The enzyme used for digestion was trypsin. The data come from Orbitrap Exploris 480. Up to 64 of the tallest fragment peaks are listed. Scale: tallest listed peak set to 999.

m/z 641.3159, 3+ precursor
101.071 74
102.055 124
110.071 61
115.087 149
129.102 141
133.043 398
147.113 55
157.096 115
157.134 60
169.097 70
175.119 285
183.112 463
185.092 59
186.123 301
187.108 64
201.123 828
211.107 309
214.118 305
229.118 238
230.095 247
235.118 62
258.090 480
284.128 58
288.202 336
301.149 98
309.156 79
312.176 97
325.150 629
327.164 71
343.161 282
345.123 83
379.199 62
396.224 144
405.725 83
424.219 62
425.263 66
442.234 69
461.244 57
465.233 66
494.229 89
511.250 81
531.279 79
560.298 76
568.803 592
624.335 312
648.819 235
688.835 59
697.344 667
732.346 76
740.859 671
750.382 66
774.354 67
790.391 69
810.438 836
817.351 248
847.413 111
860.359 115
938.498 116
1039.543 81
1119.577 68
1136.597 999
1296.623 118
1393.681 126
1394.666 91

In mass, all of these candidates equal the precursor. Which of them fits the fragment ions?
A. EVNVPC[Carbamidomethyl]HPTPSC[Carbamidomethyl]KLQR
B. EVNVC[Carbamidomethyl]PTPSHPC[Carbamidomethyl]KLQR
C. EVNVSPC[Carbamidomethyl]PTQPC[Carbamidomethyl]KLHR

Answer: C
Per candidate, the matched b and y ions number 7 for A, 8 for B and 19 for C.

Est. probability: 99%
Fragment matches:
- y9, 1136.597
- y6, 810.438
- a2, 201.123
- y12²⁺, 740.859
- y11²⁺, 697.344
- b3-H2O, 325.150
- y9²⁺, 568.803
- internal-PC[Carbamidomethyl], 258.090
- Imm-C(cam), 133.043
- b2-H2O, 211.107
- internal-VN, 214.118
- internal-VN-CO, 186.123
- y1, 175.119
- b3, 343.161
- internal-PC[Carbamidomethyl]-CO, 230.095
- b2, 229.118
- y10²⁺, 648.819
- y11, 1393.681
- a1, 102.055
- y10, 1296.623
- y7, 938.498
- internal-SP-CO, 157.096
- y14²⁺, 847.413
- internal-NVS, 301.149
- y2, 312.176
- y6²⁺, 405.725
- internal-SPC[Carbamidomethyl], 345.123
- y8, 1039.543
- b5-H2O, 511.250
- internal-PTQ-H2O, 309.156
- y12-NH3²⁺, 732.346
- Imm-Q, 101.071
- internal-PTQ, 327.164
- internal-VS-H2O, 169.097
- y13²⁺, 790.391
- b4, 442.234
- y9-NH3, 1119.577
- y3, 425.263
- internal-VS, 187.108
- b4-H2O, 424.219
- Imm-H, 110.071
- y11-NH3²⁺, 688.835
- internal-SP, 185.092
- y7-NH3²⁺, 461.244